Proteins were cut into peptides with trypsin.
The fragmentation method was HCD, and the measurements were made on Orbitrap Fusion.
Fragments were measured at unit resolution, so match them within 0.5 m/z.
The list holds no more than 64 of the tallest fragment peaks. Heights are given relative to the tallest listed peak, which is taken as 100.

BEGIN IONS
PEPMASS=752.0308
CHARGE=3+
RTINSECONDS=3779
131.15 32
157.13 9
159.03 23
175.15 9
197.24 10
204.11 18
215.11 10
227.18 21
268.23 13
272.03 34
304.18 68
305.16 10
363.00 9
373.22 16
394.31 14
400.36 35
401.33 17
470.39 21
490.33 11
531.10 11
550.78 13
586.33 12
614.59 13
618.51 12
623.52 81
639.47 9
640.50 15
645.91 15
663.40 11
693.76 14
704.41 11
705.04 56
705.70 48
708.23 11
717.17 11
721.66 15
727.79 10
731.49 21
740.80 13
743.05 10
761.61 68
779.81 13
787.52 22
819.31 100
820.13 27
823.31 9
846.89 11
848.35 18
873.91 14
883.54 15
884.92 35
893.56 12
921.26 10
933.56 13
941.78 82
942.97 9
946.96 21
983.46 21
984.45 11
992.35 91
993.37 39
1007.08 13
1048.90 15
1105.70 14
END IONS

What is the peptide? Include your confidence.
SAITNMDIYGQTGDVRLDER
Conf.: very strong

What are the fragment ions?
a2 at 131.15, y1-H2O at 157.13, b2 at 159.03, y1 at 175.15, b3 at 272.03, y2 at 304.18, b4 at 373.22, y6^2 at 394.31, y11^2 at 623.52, b12-H2O^2 at 639.47, y12^2 at 705.04, y13^2 at 761.61, y6 at 787.52, y14^2 at 819.31, y15^2 at 884.92, y16^2 at 941.78, y17^2 at 992.35, y18^2 at 1048.90

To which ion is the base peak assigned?
The signal at m/z 819.31 corresponds to y14^2, namely the last 14 residues (DIYGQTGDVRLDER), charge 2+.

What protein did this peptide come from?
Transcriptional regulator, GntR family (TK0001_4912, A0A2N9AVZ8), residues 48 to 67 (shared; other genes: 1).

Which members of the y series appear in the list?
y1, y2, y6, y11, y12, y13, y14, y15, y16, y17 and y18.

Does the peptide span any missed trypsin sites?
Number missed: 1, directly after R16.